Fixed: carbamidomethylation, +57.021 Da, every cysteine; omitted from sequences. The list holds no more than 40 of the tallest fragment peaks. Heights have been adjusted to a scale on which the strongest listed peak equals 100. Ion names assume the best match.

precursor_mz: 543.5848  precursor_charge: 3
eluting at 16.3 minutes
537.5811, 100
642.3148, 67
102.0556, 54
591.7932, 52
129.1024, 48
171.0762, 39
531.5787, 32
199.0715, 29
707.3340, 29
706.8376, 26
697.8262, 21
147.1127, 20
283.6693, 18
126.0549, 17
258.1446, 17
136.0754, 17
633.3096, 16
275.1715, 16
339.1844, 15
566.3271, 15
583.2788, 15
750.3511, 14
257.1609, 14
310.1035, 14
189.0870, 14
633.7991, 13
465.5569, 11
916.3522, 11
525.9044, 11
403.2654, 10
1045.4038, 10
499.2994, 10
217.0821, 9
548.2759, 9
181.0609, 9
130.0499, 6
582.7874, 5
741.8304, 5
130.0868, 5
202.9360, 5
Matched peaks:
| m/z | ion |
|---|---|
| 147.1127 | y1 +K |
| 275.1715 | y2 +Q |
| 403.2654 | y3 +K |
| 566.3271 | y4 +Y |
| 283.6693 | y4++ |
| 548.2759 | y8++ |
| 591.7932 | y9++ +S |
| 642.3148 | y10++ +T |
| 706.8376 | y11++ +E |
| 750.3511 | y12++ +S |
| 217.0821 | b2 +ES |
| 129.1024 | y1-H2O |
| 130.0868 | y1-NH3 |
| 257.1609 | y2-H2O |
| 258.1446 | y2-NH3 |
| 339.1844 | y5-H2O++ |
| 582.7874 | y9-H2O++ |
| 583.2788 | y9-NH3++ |
| 633.3096 | y10-H2O++ |
| 633.7991 | y10-NH3++ |
| 697.8262 | y11-H2O++ |
| 199.0715 | b2-H2O |
| 1045.4038 | b9-H2O |
| 102.0556 | a1 |
| 189.0870 | a2 |
| 537.5811 | precursor-H2O+++ |
| 136.0754 | imm. Y |
| 707.3340 | y11++ isotope |
Putative peptide: ESETSREDEYKQK - 99%
Bond coverage: 9 of 12
Source protein: Protein phosphatase 1 regulatory subunit 12A (PPP1R12A, O14974)
Position in protein: 745-757
Organism: Homo sapiens
Order taken from the database: R6-E9

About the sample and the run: In terms of species, the sample is from Homo sapiens. Sample details: strain: HEK293T; medium: DMEM with 10% fetal calf serum and 2 mM glutamine; method: Q Exactive, HCD, label-free. Digestion enzyme: trypsin. Fragmented by HCD.